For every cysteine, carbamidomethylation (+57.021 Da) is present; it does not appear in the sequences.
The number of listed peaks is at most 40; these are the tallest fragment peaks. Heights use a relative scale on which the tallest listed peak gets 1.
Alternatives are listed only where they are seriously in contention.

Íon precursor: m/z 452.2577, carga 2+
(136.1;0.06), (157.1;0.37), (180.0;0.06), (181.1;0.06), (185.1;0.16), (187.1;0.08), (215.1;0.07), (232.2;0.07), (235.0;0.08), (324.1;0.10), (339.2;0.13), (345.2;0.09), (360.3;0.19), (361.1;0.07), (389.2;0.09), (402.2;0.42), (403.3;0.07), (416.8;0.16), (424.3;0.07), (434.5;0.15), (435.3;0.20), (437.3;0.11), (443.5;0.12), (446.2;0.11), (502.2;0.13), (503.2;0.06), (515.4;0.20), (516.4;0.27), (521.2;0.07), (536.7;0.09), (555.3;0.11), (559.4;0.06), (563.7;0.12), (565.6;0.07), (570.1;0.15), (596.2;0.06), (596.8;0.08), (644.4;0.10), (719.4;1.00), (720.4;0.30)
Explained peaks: 157.1 a2 or y1-H2O, 185.1 b2, 215.1 y2-NH3, 232.2 y2, 345.2 y3, 360.3 y7 2+, 389.2 b4, 402.2 y4, 403.3 y4 isotope, 416.8 y8 2+, 443.5 prec-H2O 2+, 502.2 b5, 515.4 y5, 719.4 y7, 720.4 y7 isotope
Suggested sequence: AIGM(ox)IGLGR - very high, 99%
Chemical formula: C38H70N12O11S | Precursor mass error: +0.1 ppm | Explained intensity: 58% | Bond coverage: 6 of 8 | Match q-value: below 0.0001 | Order not fixed by the main ion series: G3-M4, G8-R9

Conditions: The sample material stems from Cutibacterium granulosum DSM 20700. Proteins were cut into peptides with trypsin. Fragmentation by CID; spectra measured on Orbitrap Fusion Lumos. Fragment masses are of low resolution, good to about 0.5 m/z.